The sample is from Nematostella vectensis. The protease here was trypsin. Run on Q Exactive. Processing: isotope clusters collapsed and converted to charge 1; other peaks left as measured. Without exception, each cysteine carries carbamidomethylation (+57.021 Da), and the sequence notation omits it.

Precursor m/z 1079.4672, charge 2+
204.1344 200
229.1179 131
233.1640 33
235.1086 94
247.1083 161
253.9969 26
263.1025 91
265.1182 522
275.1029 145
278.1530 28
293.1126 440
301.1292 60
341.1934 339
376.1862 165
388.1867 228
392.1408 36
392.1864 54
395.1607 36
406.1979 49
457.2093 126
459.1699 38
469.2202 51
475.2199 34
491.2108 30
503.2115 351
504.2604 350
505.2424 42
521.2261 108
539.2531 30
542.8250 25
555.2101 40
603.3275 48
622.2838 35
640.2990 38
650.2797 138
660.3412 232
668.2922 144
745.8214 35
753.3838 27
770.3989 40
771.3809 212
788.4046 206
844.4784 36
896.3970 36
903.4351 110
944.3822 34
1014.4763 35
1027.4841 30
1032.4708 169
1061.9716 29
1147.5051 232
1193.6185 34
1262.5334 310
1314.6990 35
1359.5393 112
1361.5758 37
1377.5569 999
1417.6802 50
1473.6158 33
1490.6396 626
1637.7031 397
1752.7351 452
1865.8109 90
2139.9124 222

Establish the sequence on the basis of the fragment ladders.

Charge 2+ and m/z 1079.4672 put the neutral mass of the precursor at 2156.920 Da.

y series, C-terminal residue first, counted from water plus a proton (19.018):
y2 204.1344: +185.1166 = a gap consistent with G + K
y3 341.1934: +137.0590 = H
y4 504.2604: +163.0670 = Y
y5 603.3275: +99.0671 = V
y6 660.3412: +57.0137 = G
y7 788.4046: +128.0634 = Q
y8 903.4351: +115.0305 = D
y9 1032.4708: +129.0357 = E
y10 1147.5051: +115.0343 = D
y11 1262.5334: +115.0283 = D
y12 1377.5569: +115.0235 = D
y13 1490.6396: +113.0827 = L/I
y14 1637.7031: +147.0635 = F
y15 1752.7351: +115.0320 = D
y16 1865.8109: +113.0758 = L/I
The last y ion falls 292.12 short of MH+, which corresponds to a gap consistent with E + Y

We read the b series from the N-terminus, starting from a proton (1.007):
b2 293.1126: +292.1053 = a gap consistent with E + Y
b3 406.1979: +113.0853 = L/I
b4 521.2261: +115.0282 = D
b5 668.2922: +147.0661 = F
b7 896.3970: +228.1048 = a gap consistent with D + L/I, or E + V, or M + P, or N + N

From these steps alone: (292.1053 Da)LDFLDDDEDQGVYH(185.1166 Da). Any L could be I.

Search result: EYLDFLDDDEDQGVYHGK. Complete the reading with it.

292.1053: EY, 292.106 by calculation
185.1166: GK, 185.116 by calculation
Calculated mass 2156.917 Da; observed 2156.920 Da.

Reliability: 0.99
Interpreted peaks: 204.1344 -> y2+; 229.1179 -> int LD; 235.1086 -> int DF-CO; 263.1025 -> int DF; 265.1182 -> a2+; 275.1029 -> b2-H2O+; 293.1126 -> b2+; 301.1292 -> int YH; 341.1934 -> y3+; 376.1862 -> int LDF; 388.1867 -> b3-H2O+; 406.1979 -> b3+; 459.1699 -> int LDDD; 491.2108 -> int DFLD; 503.2115 -> b4-H2O+; 504.2604 -> y4+; 521.2261 -> b4+; 539.2531 -> int YLDF; 603.3275 -> y5+; 640.2990 -> a5+; 650.2797 -> b5-H2O+; 660.3412 -> y6+; 668.2922 -> b5+; 745.8214 -> y13++; 771.3809 -> y7-NH3+; 788.4046 -> y7+; 896.3970 -> b7+; 903.4351 -> y8+; 1014.4763 -> y9-H2O+; 1032.4708 -> y9+; 1147.5051 -> y10+; 1262.5334 -> y11+; 1359.5393 -> y12-H2O+; 1377.5569 -> y12+; 1473.6158 -> y13-NH3+; 1490.6396 -> y13+; 1637.7031 -> y14+; 1752.7351 -> y15+; 1865.8109 -> y16+